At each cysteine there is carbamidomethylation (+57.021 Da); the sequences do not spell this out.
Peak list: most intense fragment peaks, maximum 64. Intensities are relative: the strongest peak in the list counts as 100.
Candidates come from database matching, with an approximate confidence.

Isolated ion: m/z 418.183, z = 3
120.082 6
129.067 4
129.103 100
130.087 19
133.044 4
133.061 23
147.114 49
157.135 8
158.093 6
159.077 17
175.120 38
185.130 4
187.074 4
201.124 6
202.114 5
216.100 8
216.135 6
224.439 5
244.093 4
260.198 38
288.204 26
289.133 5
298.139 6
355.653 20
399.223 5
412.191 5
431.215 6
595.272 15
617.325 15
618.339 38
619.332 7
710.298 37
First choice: DQDAIDCCKK
Reliability: firm
Could also be: none in contention
PTMs: only the fixed ones
Matched intensity: 50%
Cleavages seen: 5 of 9
Observed mass: 1251.527 Da
Order not shown by the fragments: D1-Q2, D3-A4, C7-K9
Explained peaks:
- 129.103: y1-H2O
- 130.087: y1-NH3
- 133.044: imm C(cam)
- 147.114: y1
- 216.100: a2
- 244.093: b2
- 298.139: y4++
- 355.653: y5++
- 412.191: y6++
- 595.272: y4
- 710.298: y5

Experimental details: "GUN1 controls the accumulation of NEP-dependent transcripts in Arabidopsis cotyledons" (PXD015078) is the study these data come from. The sample is from Arabidopsis thaliana. Sample conditions: strain: Col-0; genotype: wild type; material: seedlings (cotyledons); treatment: lincomycin; time: 6 days after sowing; extract: soluble protein fraction. The proteins were cleaved with trypsin. What were the spectra measured on? Q Exactive.